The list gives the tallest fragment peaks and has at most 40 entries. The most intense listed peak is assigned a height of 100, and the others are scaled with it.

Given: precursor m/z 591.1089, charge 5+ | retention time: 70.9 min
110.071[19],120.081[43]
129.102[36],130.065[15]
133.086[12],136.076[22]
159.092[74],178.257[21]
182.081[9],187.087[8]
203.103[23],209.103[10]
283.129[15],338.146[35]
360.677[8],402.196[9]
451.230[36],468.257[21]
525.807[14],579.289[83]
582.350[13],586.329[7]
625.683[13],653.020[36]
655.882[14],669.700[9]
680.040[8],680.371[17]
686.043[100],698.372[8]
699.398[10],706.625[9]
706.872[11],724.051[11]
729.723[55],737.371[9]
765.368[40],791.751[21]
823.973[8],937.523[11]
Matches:
- (ac)-SAHLQWMVVRNCSSFLIKRNKQTY | 0.99
Formula: C131H207N39O35S2 | Error: +0.8 ppm | Bonds covered: 13 of 23 | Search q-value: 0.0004 | Protein's organism: Homo sapiens
Peak identities:
ion	m/z
H immonium	110.071
F immonium	120.081
Y immonium	136.076
W immonium	159.092
y1	182.081
internal-AH	209.103
y2	283.129
b3	338.146
b4	451.230
y8(2+)	525.807
b5	579.289
y9(2+)	582.350
y16(3+)	653.020
y10(2+)	655.882
y17(3+)	686.043
y11(2+)	699.398
y18(3+)	729.723
a6	737.371
b6	765.368
y19(3+)	791.751
y7	937.523

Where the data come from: Derived from Homo sapiens. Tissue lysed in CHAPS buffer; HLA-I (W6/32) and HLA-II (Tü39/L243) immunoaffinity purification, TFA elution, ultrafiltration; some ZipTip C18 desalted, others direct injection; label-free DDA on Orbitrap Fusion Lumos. Sample conditions: material: brain tumor tissue; clinical group: medulloblastoma; extract: HLA class II immunoprecipitation (Tü39 and L243). Data were acquired on peptides that had not been treated with a protease. For these measurements the instrument was Orbitrap Fusion Lumos and fragmentation was done by HCD.